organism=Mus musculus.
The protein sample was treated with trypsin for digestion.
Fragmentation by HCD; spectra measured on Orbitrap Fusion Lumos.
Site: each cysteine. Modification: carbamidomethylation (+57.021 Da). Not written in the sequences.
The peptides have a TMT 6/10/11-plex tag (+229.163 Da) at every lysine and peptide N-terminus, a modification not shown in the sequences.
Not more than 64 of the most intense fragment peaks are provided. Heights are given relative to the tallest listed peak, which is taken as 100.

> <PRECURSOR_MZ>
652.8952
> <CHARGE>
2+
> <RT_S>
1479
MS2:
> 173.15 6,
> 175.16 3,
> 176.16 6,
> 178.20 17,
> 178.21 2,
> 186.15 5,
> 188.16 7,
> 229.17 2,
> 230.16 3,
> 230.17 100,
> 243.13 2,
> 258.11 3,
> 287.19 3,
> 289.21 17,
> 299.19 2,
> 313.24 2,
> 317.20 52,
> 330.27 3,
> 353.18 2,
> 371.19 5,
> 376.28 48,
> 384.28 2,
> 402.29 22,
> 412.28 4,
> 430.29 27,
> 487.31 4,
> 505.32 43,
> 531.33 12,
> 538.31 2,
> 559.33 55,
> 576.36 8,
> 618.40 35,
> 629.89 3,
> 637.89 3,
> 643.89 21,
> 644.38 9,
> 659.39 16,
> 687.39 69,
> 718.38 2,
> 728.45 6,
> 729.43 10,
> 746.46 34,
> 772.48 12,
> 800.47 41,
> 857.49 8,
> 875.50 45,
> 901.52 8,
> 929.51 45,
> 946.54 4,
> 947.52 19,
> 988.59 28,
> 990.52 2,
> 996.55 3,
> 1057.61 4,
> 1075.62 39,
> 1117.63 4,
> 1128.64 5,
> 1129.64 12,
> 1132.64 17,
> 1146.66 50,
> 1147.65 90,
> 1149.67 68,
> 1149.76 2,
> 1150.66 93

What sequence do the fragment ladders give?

The precursor at m/z 652.8952 with charge 2+ has a neutral mass of 1303.776 Da.

Beginning at water plus a proton (19.018), read the y ions from the C-terminus:
y1 376.28: +357.26 = K(+229.16)
y2 505.32: +129.04 = E
y3 618.40: +113.08 = L/I
y4 746.46: +128.06 = Q
y5 875.50: +129.04 = E
y6 988.59: +113.09 = L/I
End of the y ladder to MH+: 316.19 = S with the terminal +229.16

The b ions, taken from the N-terminus, build up from a proton (1.007):
b1 317.20: +316.19 = S with the terminal +229.16
b2 430.29: +113.09 = L/I
b3 559.33: +129.04 = E
b4 687.39: +128.06 = Q
b5 800.47: +113.08 = L/I
b6 929.51: +129.04 = E
Remaining mass between the last b ion and MH+ - H2O: 357.26 = K(+229.16)

The match is the peptide SIEQLEK. Its calculated mass is 1303.775 Da. The masses do not tell L from I, so that choice is not read from the ladders.

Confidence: confident, 99%
Marked peaks: 376.28: y1, 505.32: y2, 618.40: y3, 746.46: y4, 875.50: y5, 988.59: y6, 317.20: b1, 430.29: b2, 559.33: b3, 687.39: b4, 800.47: b5, 929.51: b6, 487.31: y2-H2O, 728.45: y4-H2O, 729.43: y4-NH3, 857.49: y5-H2O, 412.28: b2-H2O, 289.21: a1, 402.29: a2, 531.33: a3, 659.39: a4, 772.48: a5, 901.52: a6, 643.89: parent-H2O++, 644.38: parent-NH3++, 243.13: int. IE, 258.11: int. EQ, 353.18: int. IEQ-H2O, 371.19: int. IEQ, 230.17: cleaved tag